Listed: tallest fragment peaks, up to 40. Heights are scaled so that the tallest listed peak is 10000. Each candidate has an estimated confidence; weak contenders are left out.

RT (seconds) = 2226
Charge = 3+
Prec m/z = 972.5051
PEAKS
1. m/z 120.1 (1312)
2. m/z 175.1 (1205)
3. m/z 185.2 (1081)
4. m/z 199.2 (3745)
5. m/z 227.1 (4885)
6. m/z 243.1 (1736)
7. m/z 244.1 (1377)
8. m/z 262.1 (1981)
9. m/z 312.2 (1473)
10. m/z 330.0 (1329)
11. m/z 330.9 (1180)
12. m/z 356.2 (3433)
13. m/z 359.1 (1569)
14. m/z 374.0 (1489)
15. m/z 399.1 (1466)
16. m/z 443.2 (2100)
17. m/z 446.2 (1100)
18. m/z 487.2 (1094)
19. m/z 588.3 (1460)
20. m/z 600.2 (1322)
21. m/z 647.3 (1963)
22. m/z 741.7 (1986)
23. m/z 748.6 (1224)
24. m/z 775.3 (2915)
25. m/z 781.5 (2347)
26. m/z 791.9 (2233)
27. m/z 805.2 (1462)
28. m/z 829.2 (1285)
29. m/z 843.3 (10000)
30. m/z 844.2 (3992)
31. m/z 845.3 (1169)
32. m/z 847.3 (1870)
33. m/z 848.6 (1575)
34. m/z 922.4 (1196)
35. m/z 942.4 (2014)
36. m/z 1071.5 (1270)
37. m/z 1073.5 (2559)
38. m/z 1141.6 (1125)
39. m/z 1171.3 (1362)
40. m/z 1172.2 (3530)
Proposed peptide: ILEMSPVDGMFLSPITLEVPHYGTLR
Confidence in the match: very high, 99%
Modifications: none | Explained intensity: 58% | Bond coverage: 13 of 25 | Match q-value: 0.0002 | Measured neutral mass: 2914.493 Da
Interpreted peaks: 175.1 y1 | 446.2 y4 | 843.3 y7 | 1071.5 y9 | 748.6 y13++ | 791.9 y14++ | 848.6 y15++ | 922.4 y16++ | 1171.3 y21++ | 781.5 y21+++ | 227.1 b2 | 356.2 b3 | 487.2 b4 | 443.2 b8++ | 199.2 a2 | 942.4 b9 or y8 | 1073.5 b10 or y19++ | 120.1 imm. F | 844.2 y7 13C

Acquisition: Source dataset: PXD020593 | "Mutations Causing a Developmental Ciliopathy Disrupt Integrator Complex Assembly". The study covers Drosophila melanogaster and Homo sapiens. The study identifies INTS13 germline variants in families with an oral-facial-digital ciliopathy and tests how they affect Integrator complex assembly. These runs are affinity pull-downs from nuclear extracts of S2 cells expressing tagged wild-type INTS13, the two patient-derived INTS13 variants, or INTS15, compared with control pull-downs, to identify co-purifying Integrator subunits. Enzyme used for proteolysis: trypsin. Run on Orbitrap Fusion. Expect fragment mass errors of up to 0.5 m/z.